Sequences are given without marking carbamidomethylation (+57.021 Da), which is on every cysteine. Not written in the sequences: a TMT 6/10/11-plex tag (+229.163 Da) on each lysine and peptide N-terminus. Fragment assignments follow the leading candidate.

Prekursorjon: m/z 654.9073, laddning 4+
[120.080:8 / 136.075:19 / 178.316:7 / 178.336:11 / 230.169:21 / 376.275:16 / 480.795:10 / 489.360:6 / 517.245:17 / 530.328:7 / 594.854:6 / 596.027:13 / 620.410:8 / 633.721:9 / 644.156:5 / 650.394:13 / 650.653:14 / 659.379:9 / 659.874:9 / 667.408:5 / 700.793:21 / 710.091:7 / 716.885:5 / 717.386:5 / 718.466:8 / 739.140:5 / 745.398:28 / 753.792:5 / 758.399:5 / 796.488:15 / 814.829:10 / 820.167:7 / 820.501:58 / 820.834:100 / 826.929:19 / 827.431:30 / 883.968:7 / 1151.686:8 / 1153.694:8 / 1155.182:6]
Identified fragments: {"376.275": "y1 +K", "489.360": "y2 +I", "718.466": "y4 +TQ", "480.795": "y6++ +EL", "620.410": "y10+++", "700.793": "y12+++ +LQ", "739.140": "y13+++ +D", "517.245": "b3 +GDD", "758.399": "b5 +LQ", "650.394": "b8++ +AIK", "596.027": "b10+++ +KE", "633.721": "b11+++ +L", "667.408": "b12+++ +T", "710.091": "b13+++ +Q", "820.501": "b9-NH3++", "650.653": "precursor-NH3++++", "230.169": "cleaved tag"}
Match: GDDLQAIKKELTQIK (99%)
PTMs: only the fixed ones
Formula: C106[13C]16H210N24[15N]4O33
Precursor mass error: -1.2 ppm
Bonds covered: 10 of 14
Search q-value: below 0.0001
Order not fixed by the main ion series: G1-D2, L4-Q5, A6-K8

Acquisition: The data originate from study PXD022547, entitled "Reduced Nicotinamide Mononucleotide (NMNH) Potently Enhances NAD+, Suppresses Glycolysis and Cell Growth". Derived from Homo sapiens. Experimental condition: material: cultured cells. Protease: trypsin. The instrument in this experiment was Orbitrap Fusion Lumos; ions were fragmented by HCD.